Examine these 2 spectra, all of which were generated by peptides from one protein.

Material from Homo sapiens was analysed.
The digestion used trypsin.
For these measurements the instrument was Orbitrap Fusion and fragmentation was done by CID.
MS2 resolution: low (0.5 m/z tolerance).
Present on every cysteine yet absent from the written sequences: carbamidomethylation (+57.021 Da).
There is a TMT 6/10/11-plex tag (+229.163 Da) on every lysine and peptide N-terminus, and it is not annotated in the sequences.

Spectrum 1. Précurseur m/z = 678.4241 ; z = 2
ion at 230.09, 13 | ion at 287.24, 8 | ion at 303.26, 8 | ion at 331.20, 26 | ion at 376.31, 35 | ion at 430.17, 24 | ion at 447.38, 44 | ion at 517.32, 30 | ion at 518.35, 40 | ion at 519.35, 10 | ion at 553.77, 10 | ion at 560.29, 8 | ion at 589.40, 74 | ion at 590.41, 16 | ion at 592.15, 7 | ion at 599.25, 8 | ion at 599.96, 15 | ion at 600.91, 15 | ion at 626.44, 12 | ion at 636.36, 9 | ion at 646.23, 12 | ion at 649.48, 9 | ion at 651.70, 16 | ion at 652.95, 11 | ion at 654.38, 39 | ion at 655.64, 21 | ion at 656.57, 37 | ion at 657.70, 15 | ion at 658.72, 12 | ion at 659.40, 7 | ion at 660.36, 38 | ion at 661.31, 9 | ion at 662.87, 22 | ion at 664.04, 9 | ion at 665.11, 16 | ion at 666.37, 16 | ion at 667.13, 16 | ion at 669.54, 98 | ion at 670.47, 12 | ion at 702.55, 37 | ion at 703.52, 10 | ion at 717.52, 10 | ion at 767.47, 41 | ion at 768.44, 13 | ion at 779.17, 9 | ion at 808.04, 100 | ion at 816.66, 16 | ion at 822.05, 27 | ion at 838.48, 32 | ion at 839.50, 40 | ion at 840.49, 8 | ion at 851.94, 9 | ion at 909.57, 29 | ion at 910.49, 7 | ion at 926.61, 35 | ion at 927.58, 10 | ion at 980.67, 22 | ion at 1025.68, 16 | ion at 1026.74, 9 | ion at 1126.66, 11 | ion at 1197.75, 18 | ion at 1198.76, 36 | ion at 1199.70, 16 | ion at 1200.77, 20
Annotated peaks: 376.31 [y1] | 447.38 [y2] | 518.35 [y3] | 589.40 [y4] | 702.55 [y5] | 839.50 [y6] | 926.61 [y7] | 1025.68 [y8] | 331.20 [b1] | 430.17 [b2] | 517.32 [b3] | 654.38 [b4] | 767.47 [b5] | 838.48 [b6] | 909.57 [b7] | 980.67 [b8] | 636.36 [b4-H2O] | 303.26 [a1] | 669.54 [prec-H2O++] | 519.35 [y3 iso1] | 590.41 [y4 iso1] | 703.52 [y5 iso1] | 768.44 [b5 iso1] | 840.49 [y6 iso1] | 910.49 [b7 iso1] | 927.58 [y7 iso1] | 1026.74 [y8 iso1]
Putative peptide: TVSHLAAAK
ID confidence: 0.99

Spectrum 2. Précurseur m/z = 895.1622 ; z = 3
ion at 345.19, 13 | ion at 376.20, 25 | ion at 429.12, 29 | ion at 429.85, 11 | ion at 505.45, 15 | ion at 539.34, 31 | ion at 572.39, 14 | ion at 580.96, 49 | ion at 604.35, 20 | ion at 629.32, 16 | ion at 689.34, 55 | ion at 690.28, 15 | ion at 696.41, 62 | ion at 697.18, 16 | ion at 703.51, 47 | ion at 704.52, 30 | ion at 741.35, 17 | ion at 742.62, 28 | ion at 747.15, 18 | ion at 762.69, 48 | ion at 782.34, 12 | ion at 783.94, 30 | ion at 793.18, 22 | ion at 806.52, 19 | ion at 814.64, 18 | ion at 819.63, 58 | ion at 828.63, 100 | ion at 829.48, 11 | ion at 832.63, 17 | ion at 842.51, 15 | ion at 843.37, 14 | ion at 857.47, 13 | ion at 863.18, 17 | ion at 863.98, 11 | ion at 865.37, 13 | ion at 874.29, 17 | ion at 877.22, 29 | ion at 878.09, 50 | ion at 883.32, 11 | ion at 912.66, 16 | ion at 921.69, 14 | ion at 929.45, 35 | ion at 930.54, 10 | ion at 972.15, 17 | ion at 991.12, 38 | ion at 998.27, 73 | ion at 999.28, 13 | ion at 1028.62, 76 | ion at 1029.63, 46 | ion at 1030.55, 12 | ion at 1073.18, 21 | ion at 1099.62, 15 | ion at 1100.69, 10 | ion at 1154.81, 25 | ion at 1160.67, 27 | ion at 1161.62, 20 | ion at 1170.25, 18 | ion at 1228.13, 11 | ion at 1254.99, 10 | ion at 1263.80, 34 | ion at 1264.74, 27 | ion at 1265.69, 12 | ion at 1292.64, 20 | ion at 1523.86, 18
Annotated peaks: 376.20 [y1] | 505.45 [y2] | 604.35 [y3] | 703.51 [y4] | 832.63 [y5] | 1028.62 [y7] | 1099.62 [y8] | 1523.86 [y12] | 762.69 [y12++] | 819.63 [y13++] | 998.27 [y14++] | 1170.25 [y18++] | 345.19 [b1] | 689.34 [b5] | 1160.67 [b7] | 580.96 [b7++] | 629.32 [b8++] | 742.62 [b10++] | 793.18 [b11++] | 828.63 [b12++] | 877.22 [b13++] | 991.12 [b15++] | 1154.81 [b18++] | 783.94 [b11-H2O++] | 690.28 [b5 iso1] | 1029.63 [y7 iso1] | 1100.69 [y8 iso1] | 1161.62 [b7 iso1]
Putative peptide: DAGTDKNPPETAPVEVVEK
ID confidence: 0.99

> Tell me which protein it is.
Msx2-interacting protein (SPEN, Q96T58).